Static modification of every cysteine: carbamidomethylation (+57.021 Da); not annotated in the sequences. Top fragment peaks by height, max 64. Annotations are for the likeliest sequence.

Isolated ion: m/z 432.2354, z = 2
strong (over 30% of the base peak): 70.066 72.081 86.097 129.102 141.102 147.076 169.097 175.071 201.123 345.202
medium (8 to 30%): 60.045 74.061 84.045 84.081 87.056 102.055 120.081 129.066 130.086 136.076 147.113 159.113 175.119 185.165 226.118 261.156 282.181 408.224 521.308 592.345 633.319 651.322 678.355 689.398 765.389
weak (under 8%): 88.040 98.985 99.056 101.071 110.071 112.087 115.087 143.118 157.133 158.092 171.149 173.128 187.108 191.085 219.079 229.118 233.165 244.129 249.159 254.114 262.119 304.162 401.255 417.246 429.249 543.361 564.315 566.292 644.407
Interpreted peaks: 60.05 a1, 70.07 imm P, 84.08 imm K-NH3, 86.10 imm L/I, 87.06 imm N, 120.08 imm F, 129.10 y1-H2O, 130.09 y1-NH3, 141.10 internal PA-CO, 147.08 a2, 147.11 y1, 169.10 internal PA, 175.07 b2, 244.13 a3, 254.11 b3-H2O, 261.16 y2, 262.12 internal FN, 282.18 internal PAL, 345.20 y6^2, 408.22 y3, 429.25 internal PALF, 521.31 y4, 592.35 y5, 689.40 y6
Possible peptides: {"SSPALFNK": 0.50, "SSPAIFNK": 0.50}
Mass alone cannot separate the I and L versions.

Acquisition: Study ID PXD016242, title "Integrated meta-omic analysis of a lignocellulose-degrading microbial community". Sample details: organism: SEM1b microbial consortium (Ruminiclostridium thermocellum, Coprothermobacter proteolyticus, Methanothermobacter thermautotrophicus and others); material: cells from culture; medium: spruce cellulose medium; time: 23 h. Protease for the digest: trypsin. Instrument used: Q Exactive. Fragmentation used: HCD.